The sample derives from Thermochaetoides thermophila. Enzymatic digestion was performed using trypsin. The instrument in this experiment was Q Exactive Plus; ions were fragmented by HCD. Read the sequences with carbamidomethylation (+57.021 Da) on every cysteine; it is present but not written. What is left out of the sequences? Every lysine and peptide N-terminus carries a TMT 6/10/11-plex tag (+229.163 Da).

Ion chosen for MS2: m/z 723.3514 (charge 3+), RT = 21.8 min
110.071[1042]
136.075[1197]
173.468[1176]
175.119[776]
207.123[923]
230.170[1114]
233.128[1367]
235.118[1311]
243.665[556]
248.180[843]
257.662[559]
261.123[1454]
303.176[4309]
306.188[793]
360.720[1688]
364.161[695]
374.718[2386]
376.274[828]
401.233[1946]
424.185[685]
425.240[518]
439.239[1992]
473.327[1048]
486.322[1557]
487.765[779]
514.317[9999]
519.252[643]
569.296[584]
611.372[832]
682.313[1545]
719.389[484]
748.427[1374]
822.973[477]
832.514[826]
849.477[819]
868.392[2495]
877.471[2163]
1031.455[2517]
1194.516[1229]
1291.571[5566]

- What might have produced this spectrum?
  NGIPHEPYYWYTDQR
Certainty: very high, 99%

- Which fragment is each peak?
  110.07 [imm(H)], 136.08 [imm(Y)], 175.12 [y1], 207.12 [internal-PH-CO], 230.17 [intact tag], 233.13 [internal-PY-CO], 235.12 [internal-PH], 261.12 [internal-PY], 303.18 [y2], 364.16 [internal-PHE], 374.72 [b5^2+], 401.23 [b2], 424.19 [internal-PYY], 439.24 [b6^2+], 486.32 [a3], 487.77 [b7^2+], 514.32 [b3], 519.25 [y4], 569.30 [b8^2+], 611.37 [b4], 682.31 [y5], 748.43 [b5], 849.48 [a6], 868.39 [y6], 877.47 [b6], 1031.46 [y7], 1194.52 [y8], 1291.57 [y9]

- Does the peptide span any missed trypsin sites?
  No missed sites.